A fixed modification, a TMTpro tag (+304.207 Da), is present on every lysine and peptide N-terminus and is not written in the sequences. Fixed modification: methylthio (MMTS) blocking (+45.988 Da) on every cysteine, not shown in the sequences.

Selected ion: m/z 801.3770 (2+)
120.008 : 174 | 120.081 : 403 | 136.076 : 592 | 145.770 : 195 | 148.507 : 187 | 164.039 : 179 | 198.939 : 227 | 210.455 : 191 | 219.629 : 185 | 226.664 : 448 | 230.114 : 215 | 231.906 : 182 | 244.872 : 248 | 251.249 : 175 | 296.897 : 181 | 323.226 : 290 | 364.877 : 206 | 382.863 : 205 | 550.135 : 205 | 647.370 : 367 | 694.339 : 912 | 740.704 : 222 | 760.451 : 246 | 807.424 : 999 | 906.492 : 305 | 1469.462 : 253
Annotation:
694.339 → b3 +MEE
807.424 → b4 +I
906.492 → b5 +V
230.114 → int. TGA
Ranking: {"MEEIVEGCTGAL": "65%"}
Observed mass: 1600.739 Da

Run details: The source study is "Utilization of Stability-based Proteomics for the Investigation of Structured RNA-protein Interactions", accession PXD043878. This one is from Homo sapiens. Experimental condition: strain: LNCaP; material: nuclear lysate. Proteins were subjected to digestion with trypsin. Acquisition: HCD on Orbitrap Exploris 480.